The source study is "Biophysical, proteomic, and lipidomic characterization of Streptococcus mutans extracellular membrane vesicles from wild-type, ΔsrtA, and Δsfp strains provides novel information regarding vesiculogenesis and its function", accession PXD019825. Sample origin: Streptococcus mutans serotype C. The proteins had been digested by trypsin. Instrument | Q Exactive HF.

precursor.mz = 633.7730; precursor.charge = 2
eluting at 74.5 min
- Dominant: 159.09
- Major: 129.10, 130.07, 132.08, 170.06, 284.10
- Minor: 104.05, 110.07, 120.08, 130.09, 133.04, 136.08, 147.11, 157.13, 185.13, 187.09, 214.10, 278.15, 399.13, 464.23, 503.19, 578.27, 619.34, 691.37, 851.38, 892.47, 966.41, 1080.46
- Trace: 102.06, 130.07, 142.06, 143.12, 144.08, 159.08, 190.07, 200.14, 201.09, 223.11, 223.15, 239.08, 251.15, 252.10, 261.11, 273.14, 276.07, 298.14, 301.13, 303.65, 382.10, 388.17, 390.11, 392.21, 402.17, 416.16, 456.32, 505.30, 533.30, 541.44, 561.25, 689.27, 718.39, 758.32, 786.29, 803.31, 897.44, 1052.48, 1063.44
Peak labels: y1 +K at 147.11, y2 +M at 278.15, y3 +W at 464.23, y4 +N at 578.27, y6 +C(cam)L at 851.38, y7 +D at 966.41, y8 +N at 1080.46, b2 +WN at 301.13, b3 +D at 416.16, b5 +C(cam)L at 689.27, b6 +N at 803.31, y1-H2O at 129.10, y1-NH3 at 130.09, y4-NH3 at 561.25, b2-NH3 at 284.10, b3-NH3 at 399.13, b6-NH3 at 786.29, a2 at 273.14, internal DC(cam) at 276.07, internal C(cam)LN at 388.17, internal NDC(cam) at 390.11, Imm-M at 104.05, Imm-C(cam) at 133.04, Imm-W at 159.09
Possible sequences:
1. WNDC(cam)LNWMK - 99%
Elemental formula: C56H79N15O15S2
Calculated monoisotopic mass: 1265.5321 Da
Bond coverage: 7 of 8
Protein: Glycogen synthase (glgA, Q8CWX0)
Protein's organism: Streptococcus mutans
Precursor neutral mass: 1265.531 Da
Order not shown by the fragments: C4-L5
Likely interfering peptide: ALAETDFVC(cam)SSVNIGSTK/3 at m/z 633.65, with b2 at 185.13, y4 at 392.21, y5 at 505.30, y6 at 619.34, y9 at 892.47